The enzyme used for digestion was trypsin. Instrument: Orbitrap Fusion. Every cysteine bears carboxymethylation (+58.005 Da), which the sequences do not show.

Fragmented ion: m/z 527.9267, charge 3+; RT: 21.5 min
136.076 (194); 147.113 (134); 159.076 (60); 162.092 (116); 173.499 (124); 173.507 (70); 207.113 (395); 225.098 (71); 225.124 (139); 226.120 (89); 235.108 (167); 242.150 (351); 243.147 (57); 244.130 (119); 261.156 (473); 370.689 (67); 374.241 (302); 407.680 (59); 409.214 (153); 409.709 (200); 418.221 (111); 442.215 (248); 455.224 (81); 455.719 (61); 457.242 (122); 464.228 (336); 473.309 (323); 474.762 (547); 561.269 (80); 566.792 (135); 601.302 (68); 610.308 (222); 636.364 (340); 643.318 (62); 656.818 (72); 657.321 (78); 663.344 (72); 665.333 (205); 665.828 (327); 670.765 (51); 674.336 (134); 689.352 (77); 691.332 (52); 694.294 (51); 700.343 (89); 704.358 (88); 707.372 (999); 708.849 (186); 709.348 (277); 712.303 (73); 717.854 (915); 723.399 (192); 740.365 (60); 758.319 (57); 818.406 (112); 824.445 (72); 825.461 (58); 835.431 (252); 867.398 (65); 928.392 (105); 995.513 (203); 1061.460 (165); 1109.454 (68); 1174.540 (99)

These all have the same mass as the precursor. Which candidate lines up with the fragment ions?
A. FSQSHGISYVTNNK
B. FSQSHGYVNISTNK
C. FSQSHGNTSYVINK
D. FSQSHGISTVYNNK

Answer: C

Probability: 99%
Ions assigned: y1 147.113, y2 261.156, y3 374.241, y4 473.309, y6 723.399, y7 824.445, y9 995.513, y10++ 566.792, y11++ 610.308, y12++ 674.336, y13++ 717.854, b2 235.108, b7 758.319, b10 1109.454, y2-H2O 243.147, y2-NH3 244.130, y11-H2O++ 601.302, y12-H2O++ 665.333, y12-NH3++ 665.828, y13-H2O++ 708.849, y13-NH3++ 709.348, b9-H2O 928.392, a2 207.113, internal SH 225.098, immonium Y 136.076